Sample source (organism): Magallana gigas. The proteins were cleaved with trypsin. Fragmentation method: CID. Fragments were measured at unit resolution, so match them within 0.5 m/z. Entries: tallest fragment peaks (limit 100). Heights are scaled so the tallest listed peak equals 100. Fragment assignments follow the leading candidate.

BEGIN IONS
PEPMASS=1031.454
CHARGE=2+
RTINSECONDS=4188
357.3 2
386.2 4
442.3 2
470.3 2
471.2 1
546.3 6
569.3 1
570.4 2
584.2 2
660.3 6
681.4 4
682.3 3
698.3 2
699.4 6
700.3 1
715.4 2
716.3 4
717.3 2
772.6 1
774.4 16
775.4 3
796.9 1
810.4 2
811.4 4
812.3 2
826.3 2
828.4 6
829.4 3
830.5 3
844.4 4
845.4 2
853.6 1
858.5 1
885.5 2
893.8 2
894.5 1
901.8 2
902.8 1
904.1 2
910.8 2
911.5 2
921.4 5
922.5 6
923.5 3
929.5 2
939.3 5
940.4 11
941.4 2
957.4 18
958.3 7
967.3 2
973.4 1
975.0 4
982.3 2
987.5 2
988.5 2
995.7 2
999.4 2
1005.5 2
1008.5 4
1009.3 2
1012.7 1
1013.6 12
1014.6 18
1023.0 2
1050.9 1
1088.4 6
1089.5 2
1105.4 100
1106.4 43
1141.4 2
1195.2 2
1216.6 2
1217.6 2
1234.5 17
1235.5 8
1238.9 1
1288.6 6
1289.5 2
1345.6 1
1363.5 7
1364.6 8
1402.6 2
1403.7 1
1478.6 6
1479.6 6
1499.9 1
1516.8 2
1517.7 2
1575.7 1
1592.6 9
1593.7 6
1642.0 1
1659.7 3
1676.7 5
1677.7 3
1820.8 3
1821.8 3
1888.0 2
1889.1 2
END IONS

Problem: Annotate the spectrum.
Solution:
386.2: y3 +PNR
546.3: y4 +C[Carbamidomethyl]
660.3: y5 +N
774.4: y6 +N
921.4: y7 +F
1008.5: y8 +S
1105.4: y9 +P
1234.5: y10 +E
1363.5: y11 +E
1478.6: y12 +D
1592.6: y13 +N
1820.8: y15 +DI
910.8: y15++
975.0: y16++ +Q
584.2: b5
699.4: b6 +D
828.4: b7 +E
957.4: b8 +E
1288.6: b11 +PSF
1402.6: b12 +N
1516.8: b13 +N
1676.7: b14 +C[Carbamidomethyl]
1088.4: y9-NH3
681.4: b6-H2O
810.4: b7-H2O
811.4: b7-NH3
939.3: b8-H2O
940.4: b8-NH3
1659.7: b14-NH3
700.3: b6 13C
775.4: y6 13C
812.3: b7-NH3 13C
829.4: b7 13C
941.4: b8-NH3 13C
958.3: b8 13C
1009.3: y8 13C
1089.5: y9-NH3 13C
1106.4: y9 13C
1235.5: y10 13C
1289.5: b11 13C
1364.6: y11 13C
1403.7: b12 13C
1479.6: y12 13C
1517.7: b13 13C
1593.7: y13 13C
1677.7: b14 13C
1821.8: y15 13C

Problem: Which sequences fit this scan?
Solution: LQDINDEEPSFNNC[Carbamidomethyl]PNR, probability 0.99

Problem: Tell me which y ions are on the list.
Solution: y3, y4, y5, y6, y7, y8, y9, y10, y11, y12, y13, y15 and y16.

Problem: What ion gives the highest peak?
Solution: For m/z 1105.4, the assignment is y9: the last 9 residues (PSFNNCPNR), charge 1+.

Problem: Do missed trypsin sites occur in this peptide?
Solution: Missed sites: 0.